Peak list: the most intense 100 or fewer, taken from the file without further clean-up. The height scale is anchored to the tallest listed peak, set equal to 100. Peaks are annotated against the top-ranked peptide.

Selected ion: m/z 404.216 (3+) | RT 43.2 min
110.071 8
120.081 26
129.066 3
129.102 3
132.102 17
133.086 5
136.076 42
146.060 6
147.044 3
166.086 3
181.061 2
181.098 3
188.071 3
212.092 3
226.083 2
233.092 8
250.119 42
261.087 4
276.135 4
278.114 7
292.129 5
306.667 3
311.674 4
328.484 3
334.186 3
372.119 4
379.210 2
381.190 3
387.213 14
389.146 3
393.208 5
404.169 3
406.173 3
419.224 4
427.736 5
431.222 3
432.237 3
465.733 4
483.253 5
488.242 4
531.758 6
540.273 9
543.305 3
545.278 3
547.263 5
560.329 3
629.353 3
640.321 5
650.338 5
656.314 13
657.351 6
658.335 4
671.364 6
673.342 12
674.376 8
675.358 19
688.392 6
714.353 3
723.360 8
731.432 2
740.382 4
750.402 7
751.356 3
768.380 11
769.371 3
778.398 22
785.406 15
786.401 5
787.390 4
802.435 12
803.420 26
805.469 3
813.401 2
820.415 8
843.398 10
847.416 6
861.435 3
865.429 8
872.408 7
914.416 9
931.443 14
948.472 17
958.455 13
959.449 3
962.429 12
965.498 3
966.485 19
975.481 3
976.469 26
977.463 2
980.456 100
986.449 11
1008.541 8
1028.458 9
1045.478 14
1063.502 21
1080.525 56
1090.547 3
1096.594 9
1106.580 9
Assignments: a2 = 250.119; immonium Y = 136.076; immonium F = 120.081; y1 = 132.102; b7-NH3 = 948.472; b5-NH3 = 673.342; b8^2+ = 540.273; y8 = 1096.594; b6-NH3 = 820.415; b2 = 278.114; b8-NH3^2+ = 531.758; b7^2+ = 483.253; b2-NH3 = 261.087; b6^2+ = 419.224; y6 = 805.469; b3 = 406.173; int. RFQ = 432.237; b3-NH3 = 389.146; b7 = 965.498; int. QKRF = 560.329
Peptide call: NYQKRFQNL (99%)
Chemical formula: C54H83N17O15
Matched intensity: 24%
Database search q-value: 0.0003
Protein: Opioid growth factor receptor (OGFR, Q9NZT2)
Location: 195-203
Precursor neutral mass: 1209.626 Da
Order not fixed by the main ion series: K4-F6

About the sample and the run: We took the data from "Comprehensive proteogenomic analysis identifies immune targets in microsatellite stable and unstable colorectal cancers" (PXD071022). The sample was prepared from Homo sapiens. Recorded for this sample: material: primary tumor tissue (large intestine); clinical group: colorectal adenocarcinoma; extract: HLA class I peptides (W6/32 immunoprecipitation). Protease: none. Analysis was carried out on Orbitrap Ascend.